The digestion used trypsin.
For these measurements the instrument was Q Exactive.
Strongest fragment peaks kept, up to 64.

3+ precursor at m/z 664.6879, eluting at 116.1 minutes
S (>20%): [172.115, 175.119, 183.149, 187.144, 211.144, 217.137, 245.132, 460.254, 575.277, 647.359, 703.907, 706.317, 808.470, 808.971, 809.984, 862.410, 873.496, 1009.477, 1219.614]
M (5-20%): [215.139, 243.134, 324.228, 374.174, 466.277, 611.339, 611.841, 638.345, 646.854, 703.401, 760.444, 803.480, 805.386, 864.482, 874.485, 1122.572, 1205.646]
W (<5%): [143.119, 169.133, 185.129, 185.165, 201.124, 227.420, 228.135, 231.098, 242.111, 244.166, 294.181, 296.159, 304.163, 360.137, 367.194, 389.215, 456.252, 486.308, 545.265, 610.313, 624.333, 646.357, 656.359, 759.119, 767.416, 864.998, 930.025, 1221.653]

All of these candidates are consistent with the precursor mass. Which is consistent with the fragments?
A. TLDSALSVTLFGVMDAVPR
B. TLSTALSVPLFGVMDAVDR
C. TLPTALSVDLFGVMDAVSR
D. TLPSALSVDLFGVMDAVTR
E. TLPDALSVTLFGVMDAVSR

Candidate B, TLSTALSVPLFGVMDAVDR.

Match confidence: 99%
What each peak is: 175.119: y1, 187.144: a2, 215.139: b2, 304.163: internal FGV, 389.215: y3, 460.254: y4, 575.277: y5, 610.313: y11++, 656.359: b7-H2O, 706.317: y6, 805.386: y7, 862.410: y8, 1009.477: y9, 1122.572: y10, 1219.614: y11